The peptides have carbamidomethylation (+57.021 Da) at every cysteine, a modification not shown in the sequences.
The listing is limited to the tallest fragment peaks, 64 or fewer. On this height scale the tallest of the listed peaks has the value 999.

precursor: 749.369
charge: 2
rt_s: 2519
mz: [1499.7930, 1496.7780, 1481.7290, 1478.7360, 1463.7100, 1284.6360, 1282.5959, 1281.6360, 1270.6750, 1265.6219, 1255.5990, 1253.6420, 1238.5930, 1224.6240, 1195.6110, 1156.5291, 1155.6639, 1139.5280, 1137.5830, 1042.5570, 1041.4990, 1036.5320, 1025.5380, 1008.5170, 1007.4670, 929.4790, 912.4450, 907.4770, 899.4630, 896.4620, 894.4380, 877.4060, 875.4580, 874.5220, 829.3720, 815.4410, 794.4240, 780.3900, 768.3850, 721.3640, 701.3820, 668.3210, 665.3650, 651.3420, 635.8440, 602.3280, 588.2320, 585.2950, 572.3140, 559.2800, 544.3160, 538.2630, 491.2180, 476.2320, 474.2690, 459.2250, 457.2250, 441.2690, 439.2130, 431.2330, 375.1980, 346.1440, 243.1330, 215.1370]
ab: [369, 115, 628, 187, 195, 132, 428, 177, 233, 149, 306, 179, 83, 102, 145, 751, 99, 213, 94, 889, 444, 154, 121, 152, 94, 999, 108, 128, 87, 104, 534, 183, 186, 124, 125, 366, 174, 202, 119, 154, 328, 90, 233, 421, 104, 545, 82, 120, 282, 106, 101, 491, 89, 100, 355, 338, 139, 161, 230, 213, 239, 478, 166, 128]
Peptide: ELVDFNELYNGGK
Conf.: 99%
Also possible: none found
Molecular formula: C67H100N16O23
Calculated monoisotopic mass: 1496.7147 Da
Cleavages seen: 8 of 12
From protein: Large ribosomal subunit protein bL17 (rplQ, A5FN14)
Taxon: Flavobacterium johnsoniae
Precursor neutral mass: 1496.723 Da
Order not shown by the fragments: E1-L2, N10-K13
Assigned peaks: 375.1980 [y4] | 538.2630 [y5] | 651.3420 [y6] | 780.3900 [y7] | 894.4380 [y8] | 1041.4990 [y9] | 1156.5291 [y10] | 1255.5990 [y11] | 243.1330 [b2] | 457.2250 [b4] | 877.4060 [y8-17] | 439.2130 [b4-18] | 829.3720 [b7-18] | 215.1370 [a2]

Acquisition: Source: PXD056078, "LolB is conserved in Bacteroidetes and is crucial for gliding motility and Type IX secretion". Species sampled: Flavobacterium johnsoniae. Proteins were digested with trypsin. Acquisition was done on timsTOF Pro.